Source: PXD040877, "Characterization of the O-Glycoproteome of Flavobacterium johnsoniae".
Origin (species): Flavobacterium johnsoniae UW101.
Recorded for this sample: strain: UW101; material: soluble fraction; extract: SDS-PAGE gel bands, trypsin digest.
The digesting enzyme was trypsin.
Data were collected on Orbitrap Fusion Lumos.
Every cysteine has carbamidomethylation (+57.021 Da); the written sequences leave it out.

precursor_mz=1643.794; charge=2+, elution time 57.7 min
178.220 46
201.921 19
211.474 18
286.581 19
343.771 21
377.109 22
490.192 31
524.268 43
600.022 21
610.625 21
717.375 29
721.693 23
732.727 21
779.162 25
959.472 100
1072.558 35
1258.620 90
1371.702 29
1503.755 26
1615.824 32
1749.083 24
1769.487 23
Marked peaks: y7 = 717.375, y10 +GGQ = 959.472, y11 +I = 1072.558, y13 +GE = 1258.620, y14 +I = 1371.702, y16 +IM = 1615.824, b5-H2O = 524.268, internal M(ox)ND = 377.109, internal LM(ox)ND = 490.192
Rank 1: EAVELLM(ox)NDPETEAIIMIGEIGGQLEADAAK 60%; or something unlisted 40%
Observed mass: 3285.573 Da